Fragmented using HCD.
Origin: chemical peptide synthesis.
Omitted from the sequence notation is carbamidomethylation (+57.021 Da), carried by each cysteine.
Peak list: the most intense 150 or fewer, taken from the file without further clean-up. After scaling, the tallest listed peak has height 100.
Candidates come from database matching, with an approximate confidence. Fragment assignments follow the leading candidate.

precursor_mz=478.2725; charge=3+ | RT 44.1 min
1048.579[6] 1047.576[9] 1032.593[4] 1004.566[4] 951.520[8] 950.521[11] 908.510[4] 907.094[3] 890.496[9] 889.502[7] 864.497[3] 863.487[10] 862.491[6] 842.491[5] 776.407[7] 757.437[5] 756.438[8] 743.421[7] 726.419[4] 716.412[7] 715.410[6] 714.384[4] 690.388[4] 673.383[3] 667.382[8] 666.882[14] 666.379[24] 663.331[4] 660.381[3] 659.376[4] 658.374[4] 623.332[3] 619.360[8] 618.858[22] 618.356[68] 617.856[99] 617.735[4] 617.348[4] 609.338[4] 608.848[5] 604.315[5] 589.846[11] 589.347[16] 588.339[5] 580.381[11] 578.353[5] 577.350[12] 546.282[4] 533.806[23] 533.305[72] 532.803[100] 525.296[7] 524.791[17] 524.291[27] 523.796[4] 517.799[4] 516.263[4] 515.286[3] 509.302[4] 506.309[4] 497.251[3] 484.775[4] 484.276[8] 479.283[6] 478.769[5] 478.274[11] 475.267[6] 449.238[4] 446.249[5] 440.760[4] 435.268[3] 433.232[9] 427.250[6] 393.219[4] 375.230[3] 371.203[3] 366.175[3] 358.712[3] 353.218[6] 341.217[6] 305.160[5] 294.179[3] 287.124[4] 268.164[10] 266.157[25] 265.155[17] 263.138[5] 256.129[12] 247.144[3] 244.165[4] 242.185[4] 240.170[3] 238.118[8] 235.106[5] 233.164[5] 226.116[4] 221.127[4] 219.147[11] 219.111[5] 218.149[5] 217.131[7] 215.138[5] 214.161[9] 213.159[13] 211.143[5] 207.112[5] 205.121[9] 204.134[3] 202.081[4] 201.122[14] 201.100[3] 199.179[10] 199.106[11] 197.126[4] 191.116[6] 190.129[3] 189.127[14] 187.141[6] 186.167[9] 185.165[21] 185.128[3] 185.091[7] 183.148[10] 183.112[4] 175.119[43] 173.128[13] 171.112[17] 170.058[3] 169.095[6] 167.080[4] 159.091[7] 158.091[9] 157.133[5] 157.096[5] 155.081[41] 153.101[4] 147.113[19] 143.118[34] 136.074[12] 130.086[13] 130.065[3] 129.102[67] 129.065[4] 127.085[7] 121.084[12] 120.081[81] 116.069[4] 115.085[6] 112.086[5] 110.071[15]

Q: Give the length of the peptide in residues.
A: 13 amino acid residues.

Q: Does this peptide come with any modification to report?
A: Nope.

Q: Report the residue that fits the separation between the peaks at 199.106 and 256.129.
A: The match is glycine (G): gap 57.023, residue mass 57.021.

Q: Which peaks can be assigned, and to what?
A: 175.119 y(1)+ +R, 393.219 y(3)+ +AF, 506.309 y(4)+ +L, 577.350 y(5)+ +A, 440.760 y(7)++ +FR, 484.276 y(8)++ +S, 532.803 y(9)++ +P, 589.347 y(10)++ +L, 617.856 y(11)++ +G, 666.379 y(12)++ +P, 199.106 b(2)+ +TP, 256.129 b(3)+ +G, 158.091 y(1)-NH3+, 305.160 y(2)-NH3+, 716.412 y(6)-NH3+, 358.712 y(6)-NH3++, 863.487 y(7)-NH3+, 950.521 y(8)-NH3+, 475.267 y(8)-H2O++, 1047.576 y(9)-NH3+, 523.796 y(9)-H2O++, 524.291 y(9)-NH3++, 608.848 y(11)-H2O++, 609.338 y(11)-NH3++, 238.118 b(3)-H2O+, 171.112 a(2)+, 478.274 prec+++, 127.085 internal PG-CO, 155.081 internal PG, 157.096 internal PS-CO, 157.133 internal AL-CO, 167.080 internal PS-H2O, 183.148 internal LP-CO, 185.091 internal PS, 185.128 internal AL, 191.116 internal AF-CO, 207.112 internal SF-CO, 211.143 internal LP, 219.111 internal AF, 235.106 internal SF, 268.164 internal PGL, 112.086 R-NH3 immonium, 120.081 F immonium, 121.084 F immonium iso1, 484.775 y(8)++ iso1, 524.791 y(9)-NH3++ iso1, 525.296 y(9)-NH3++ iso2, 533.305 y(9)++ iso1, 533.806 y(9)++ iso2, 578.353 y(5)+ iso1, 589.846 y(10)++ iso1, 618.356 y(11)++ iso1, 618.858 y(11)++ iso2, 619.360 y(11)++ iso3, 666.882 y(12)++ iso1, 667.382 y(12)++ iso2, 864.497 y(7)-NH3+ iso1, 951.520 y(8)-NH3+ iso1, 1048.579 y(9)-NH3+ iso1

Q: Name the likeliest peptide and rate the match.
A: {"TPGLPSFRALAFR": "99%"}

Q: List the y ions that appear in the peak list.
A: y1, y3, y4, y5, y7, y8, y9, y10, y11 and y12.